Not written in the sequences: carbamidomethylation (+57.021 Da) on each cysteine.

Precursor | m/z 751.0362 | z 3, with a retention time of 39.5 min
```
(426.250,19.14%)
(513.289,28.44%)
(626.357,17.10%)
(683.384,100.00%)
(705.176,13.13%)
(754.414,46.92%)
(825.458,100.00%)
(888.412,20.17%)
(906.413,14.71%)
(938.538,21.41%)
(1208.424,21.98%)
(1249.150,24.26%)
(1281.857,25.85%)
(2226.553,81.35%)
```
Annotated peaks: y4 at 426.25, y6 at 626.36, y7 at 683.38, y8 at 754.41, y9 at 825.46, y10 at 938.54
Suggested sequence: DTSGVSEVIYDM[Oxidation]IAAGLSPGPR [90%]
Formula: C96H155N25O35S | Theoretical neutral mass: 2250.0838 Da | Error: +1.3 ppm | Share of listed intensity explained: 57%

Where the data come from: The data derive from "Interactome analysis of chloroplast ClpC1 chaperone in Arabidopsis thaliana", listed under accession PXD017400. Sample species: Arabidopsis thaliana. The sample: material: rosette leaf, StrepTactin affinity eluate. The digest was prepared with trypsin. MS instrument: Q Exactive.